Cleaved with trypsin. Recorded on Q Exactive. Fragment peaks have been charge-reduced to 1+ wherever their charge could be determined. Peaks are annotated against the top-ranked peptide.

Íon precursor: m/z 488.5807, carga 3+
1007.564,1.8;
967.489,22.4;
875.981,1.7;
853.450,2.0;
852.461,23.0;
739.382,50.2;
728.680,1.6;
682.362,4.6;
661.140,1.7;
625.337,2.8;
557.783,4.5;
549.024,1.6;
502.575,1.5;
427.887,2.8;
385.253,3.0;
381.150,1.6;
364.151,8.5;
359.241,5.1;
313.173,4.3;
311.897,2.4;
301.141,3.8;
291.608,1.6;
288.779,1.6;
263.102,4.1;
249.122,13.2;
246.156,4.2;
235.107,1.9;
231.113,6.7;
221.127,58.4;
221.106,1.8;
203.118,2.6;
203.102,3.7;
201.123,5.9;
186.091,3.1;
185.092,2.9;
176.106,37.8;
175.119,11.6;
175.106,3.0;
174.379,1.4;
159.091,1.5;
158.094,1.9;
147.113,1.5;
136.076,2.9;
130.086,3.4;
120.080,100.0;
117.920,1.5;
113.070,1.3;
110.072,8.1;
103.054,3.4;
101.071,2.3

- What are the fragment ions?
  175.119 y(1)
246.156 y(2)
359.241 y(3)
625.337 y(5)
313.173 y(5)^2+
682.362 y(6)
739.382 y(7)
852.461 y(8)
967.489 y(9)
557.783 y(10)^2+
249.122 b(2)
158.094 y(1)-NH3
231.113 b(2)-H2O
221.127 a(2)
175.106 int(TT-CO)
185.092 int(TT-H2O)
203.102 int(TT)
235.107 int(FD-CO)
263.102 int(FD)
364.151 int(TFD)
381.150 int(GGHE)
110.072 immonium H
120.080 immonium F

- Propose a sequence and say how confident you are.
  FTTFDLGGHELAR (0.99)

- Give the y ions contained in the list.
  y1, y2, y3, y5, y6, y7, y8, y9 and y10.

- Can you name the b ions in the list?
  b2.

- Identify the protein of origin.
  Small COPII coat GTPase SAR1 (DASC09_042780, A0AAV5QQ84, Saccharomycopsis crataegensis), residues 66 to 78.

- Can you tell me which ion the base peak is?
  The signal at m/z 120.080 is annotated immonium F: the immonium ion of phenylalanine.